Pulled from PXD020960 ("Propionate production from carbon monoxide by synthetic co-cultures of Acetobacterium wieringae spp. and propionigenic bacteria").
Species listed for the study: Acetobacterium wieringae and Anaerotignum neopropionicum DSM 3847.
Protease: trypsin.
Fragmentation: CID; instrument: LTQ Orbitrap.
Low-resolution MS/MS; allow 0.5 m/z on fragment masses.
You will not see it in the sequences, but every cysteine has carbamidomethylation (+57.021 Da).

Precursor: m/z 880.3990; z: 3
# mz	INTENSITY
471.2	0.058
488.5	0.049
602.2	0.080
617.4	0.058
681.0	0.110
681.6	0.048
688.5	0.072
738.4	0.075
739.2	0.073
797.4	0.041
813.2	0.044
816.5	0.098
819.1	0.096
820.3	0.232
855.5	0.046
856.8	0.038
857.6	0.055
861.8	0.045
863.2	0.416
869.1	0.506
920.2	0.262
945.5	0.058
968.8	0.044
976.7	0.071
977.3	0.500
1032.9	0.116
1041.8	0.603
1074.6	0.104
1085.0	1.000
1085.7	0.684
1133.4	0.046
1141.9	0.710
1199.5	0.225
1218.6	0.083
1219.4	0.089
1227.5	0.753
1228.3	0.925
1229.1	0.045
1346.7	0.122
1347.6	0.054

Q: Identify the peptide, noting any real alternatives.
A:
1. GQGDLSENAEYDSAKEEQAEIEAR, probability 99%

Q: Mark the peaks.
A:
mz,ion
471.2,b5
488.5,y4
602.2,y10(2+)
617.4,y5
681.0,y12(2+)
688.5,y6
738.4,y13(2+)
816.5,y7
819.1,y22(3+)
820.3,y14(2+)
861.8,y23(3+)
920.2,y16(2+)
945.5,y8
976.7,b18(2+)
977.3,y17(2+)
1032.9,y18-H2O(2+) or y18-NH3(2+)
1041.8,y18(2+)
1074.6,y9
1085.0,y19(2+)
1141.9,y20(2+)
1199.5,y21(2+)
1218.6,y22-H2O(2+)
1227.5,y22(2+)

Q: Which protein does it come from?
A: Transcription elongation factor GreA (greA_1, A0A136WI37, Anaerotignum neopropionicum), residues 40 to 63.